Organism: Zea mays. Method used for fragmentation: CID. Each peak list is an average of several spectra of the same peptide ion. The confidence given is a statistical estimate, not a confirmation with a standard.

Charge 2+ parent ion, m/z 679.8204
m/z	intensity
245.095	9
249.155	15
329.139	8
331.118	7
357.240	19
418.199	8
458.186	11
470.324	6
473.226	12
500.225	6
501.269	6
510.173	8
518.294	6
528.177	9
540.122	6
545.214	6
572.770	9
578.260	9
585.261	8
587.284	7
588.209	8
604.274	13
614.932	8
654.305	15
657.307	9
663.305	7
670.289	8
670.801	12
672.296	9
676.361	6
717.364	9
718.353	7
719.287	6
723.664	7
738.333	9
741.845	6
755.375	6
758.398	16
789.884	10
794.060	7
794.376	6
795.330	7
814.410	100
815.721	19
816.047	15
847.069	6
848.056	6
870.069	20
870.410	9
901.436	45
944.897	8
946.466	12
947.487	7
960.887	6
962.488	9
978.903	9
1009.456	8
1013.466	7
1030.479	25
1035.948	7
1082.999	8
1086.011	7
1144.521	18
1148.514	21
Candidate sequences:
1) DVNESPLWQDR: confident
Modifications: none
Elemental formula: C58H87N17O21
Calculated monoisotopic mass: 1357.6262 Da
Cleavages seen: 7 of 10
Stretches of unproven order: D1-V2, Q9-R11
Fragment matches: 329.139 b3, 331.118 int(NES), 418.199 y3, 458.186 b4, 528.177 b5-NH3, 545.214 b5, 572.770 y9++, 604.274 y4, 670.801 precursor-H2O++, 717.364 y5, 738.333 b7-NH3, 814.410 y6, 901.436 y7, 1013.466 y8-NH3, 1030.479 y8, 1144.521 y9